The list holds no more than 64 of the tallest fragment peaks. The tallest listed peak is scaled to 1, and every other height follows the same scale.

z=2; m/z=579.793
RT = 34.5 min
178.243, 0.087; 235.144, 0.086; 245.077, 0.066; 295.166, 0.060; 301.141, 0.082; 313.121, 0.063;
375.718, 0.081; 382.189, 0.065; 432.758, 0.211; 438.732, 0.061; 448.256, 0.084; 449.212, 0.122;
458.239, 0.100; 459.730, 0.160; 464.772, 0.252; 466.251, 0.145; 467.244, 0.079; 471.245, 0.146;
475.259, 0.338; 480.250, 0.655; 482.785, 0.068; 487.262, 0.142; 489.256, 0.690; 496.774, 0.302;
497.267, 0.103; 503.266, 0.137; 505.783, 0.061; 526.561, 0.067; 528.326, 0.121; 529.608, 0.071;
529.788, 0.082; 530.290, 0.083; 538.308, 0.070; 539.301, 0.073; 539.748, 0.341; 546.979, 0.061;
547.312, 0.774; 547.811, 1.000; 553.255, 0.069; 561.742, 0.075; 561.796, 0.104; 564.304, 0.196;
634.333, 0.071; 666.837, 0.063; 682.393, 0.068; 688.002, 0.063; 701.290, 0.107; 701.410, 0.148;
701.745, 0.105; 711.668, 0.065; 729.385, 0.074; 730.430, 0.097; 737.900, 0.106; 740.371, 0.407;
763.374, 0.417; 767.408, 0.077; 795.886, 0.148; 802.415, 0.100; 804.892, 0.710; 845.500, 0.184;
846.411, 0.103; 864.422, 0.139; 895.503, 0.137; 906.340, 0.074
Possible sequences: {"SRKDFETLY": 0.99}
Elemental formula: C52H79N13O17
Share of listed intensity explained: 21%
Bonds covered: 5 of 8
Protein: Dachshund homolog 1 (DACH1, Q9UI36)
Residues: 268-276
Protein's organism: Homo sapiens
Measured neutral mass: 1157.571 Da
Residues the ladder does not order: S1-D4
Interpreted peaks:
- y2, 295.166
- b6++, 382.189
- b8-H2O++, 480.250
- b4, 487.262
- b8++, 489.256
- b5, 634.333
- b6, 763.374
- b7-H2O, 846.411
- b7, 864.422

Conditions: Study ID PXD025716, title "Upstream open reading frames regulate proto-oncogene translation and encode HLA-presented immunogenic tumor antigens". Sample from Homo sapiens. The peptides were not produced by a protease digestion step. Spectra were acquired by CID fragmentation.